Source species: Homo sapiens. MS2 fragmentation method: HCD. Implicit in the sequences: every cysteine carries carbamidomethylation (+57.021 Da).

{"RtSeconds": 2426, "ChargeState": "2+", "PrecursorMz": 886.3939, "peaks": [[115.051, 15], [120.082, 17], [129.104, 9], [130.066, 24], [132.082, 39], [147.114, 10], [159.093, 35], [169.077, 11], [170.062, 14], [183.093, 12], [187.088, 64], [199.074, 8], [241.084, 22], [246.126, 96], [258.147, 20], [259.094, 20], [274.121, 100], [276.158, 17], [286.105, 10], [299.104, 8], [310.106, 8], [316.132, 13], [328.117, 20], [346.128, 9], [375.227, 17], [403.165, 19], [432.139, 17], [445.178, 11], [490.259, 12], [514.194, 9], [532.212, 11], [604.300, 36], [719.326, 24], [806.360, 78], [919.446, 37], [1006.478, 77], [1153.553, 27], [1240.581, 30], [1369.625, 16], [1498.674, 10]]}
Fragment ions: 147.114 [y1 +K] | 276.158 [y2 +E] | 375.227 [y3 +V] | 490.259 [y4 +D] | 604.300 [y5 +N] | 719.326 [y6 +D] | 806.360 [y7 +S] | 919.446 [y8 +L] | 1006.478 [y9 +S] | 1153.553 [y10 +F] | 1240.581 [y11 +S] | 1369.625 [y12 +E] | 1498.674 [y13 +E] | 274.121 [b2 +SW] | 403.165 [b3 +E] | 532.212 [b4 +E] | 129.104 [y1-H2O] | 258.147 [y2-H2O] | 514.194 [b4-H2O] | 246.126 [a2] | 241.084 [int. EE-H2O] | 259.094 [int. EE] | 316.132 [int. WE] | 328.117 [int. EES-H2O] | 346.128 [int. EES] | 432.139 [int. SDND] | 445.178 [int. WEE] | 120.082 [imm. F] | 159.093 [imm. W]
Leading candidate: SWEESFSLSDNDVEK
How sure: 99%
Mass error: +8.4 ppm
Cleavages seen: 13 of 14
Source protein: PPP2R1A-PPP2R2A-interacting phosphatase regulator 1 (PABIR1, Q96E09)
Residues: 116-130